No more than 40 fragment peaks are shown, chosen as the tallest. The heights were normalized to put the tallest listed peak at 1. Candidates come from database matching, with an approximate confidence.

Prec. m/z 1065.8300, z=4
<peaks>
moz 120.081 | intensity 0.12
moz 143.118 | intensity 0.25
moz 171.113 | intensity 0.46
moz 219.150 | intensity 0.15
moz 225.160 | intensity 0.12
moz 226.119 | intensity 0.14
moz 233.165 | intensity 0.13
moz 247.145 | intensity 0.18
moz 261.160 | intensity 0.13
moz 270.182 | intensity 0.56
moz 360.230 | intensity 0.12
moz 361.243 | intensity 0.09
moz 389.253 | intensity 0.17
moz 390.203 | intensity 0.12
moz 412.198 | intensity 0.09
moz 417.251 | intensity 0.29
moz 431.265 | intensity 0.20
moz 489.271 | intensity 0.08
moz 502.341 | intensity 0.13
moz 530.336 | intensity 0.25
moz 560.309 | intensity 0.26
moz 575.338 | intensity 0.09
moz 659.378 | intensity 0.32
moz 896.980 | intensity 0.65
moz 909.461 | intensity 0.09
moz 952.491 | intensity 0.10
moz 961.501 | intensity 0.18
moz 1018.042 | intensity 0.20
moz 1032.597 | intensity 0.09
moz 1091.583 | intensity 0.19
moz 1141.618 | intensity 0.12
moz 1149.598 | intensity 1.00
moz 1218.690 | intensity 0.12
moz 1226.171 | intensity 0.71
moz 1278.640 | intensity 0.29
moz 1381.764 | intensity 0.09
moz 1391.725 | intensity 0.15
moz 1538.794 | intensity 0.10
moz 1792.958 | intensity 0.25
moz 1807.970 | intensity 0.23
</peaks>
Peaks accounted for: 361.243 y3 | 1032.597 y9 | 1218.690 y11 | 1381.764 y12 | 1792.958 y15 | 896.980 y15(2+) | 961.501 y16(2+) | 1018.042 y17(2+) | 1091.583 y18(2+) | 1226.171 y21(2+) | 952.491 y16-H2O(2+) | 270.182 int. AVV | 360.230 int. VFL | 390.203 int. FLE | 412.198 int. PQW | 417.251 int. AVVF | 489.271 int. VFLE | 120.081 immonium F
Top candidate: ALLLLVSAGMRTEDLPKAVVFLEPQWYSVLEKDSVTLK selected as M+1
Chance of being right: 0.60
Other contenders: other [0.40]
Neutral mass: 4259.291 Da (M+1 peak)

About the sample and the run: Source species: Homo sapiens. Peptide fragmentation: HCD.